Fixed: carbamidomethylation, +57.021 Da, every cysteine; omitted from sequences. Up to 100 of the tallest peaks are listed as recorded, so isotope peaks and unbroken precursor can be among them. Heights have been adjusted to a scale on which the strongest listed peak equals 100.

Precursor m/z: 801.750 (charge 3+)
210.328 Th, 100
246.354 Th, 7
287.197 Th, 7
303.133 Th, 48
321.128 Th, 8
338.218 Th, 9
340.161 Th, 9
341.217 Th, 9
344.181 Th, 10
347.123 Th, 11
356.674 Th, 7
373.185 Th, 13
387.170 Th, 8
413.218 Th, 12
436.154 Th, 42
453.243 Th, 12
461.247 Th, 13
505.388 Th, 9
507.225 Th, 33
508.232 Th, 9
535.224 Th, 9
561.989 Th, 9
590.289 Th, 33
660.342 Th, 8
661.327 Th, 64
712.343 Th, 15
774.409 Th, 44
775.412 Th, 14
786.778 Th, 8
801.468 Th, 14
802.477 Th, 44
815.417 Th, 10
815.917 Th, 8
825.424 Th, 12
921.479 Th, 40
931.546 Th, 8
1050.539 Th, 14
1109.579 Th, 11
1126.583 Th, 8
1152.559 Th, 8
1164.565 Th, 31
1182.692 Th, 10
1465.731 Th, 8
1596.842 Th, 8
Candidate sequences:
1. PFQPNQLLSTIDQFLAESAQR: 99%
Mods: none | Explained intensity: 39% | Cleavages seen: 11 of 20 | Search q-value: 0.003 | Precursor neutral mass: 2402.228 Da
Ion assignments:
internal QPN	340.16
b3	373.19
internal PNQL	453.24
y4	461.25
y5	590.29
y6	661.33
b6	712.34
y7	774.41
y7 13C	775.41
b7	825.42
y8	921.48
b10	1126.58
y10	1164.57
y13	1465.73

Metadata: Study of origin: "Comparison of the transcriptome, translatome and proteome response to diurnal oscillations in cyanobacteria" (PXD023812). Sample organism: Synechocystis sp. PCC 6803 substr. GT-I. Experimental condition: strain: PCC 6803 substrain GT-I; material: cells; medium: BG-11; setting: turbidostat photobioreactor, artificial day-night light regime, 7% CO2. Protein cleavage by trypsin. Fragment spectra were generated by HCD and measured on Q Exactive HF.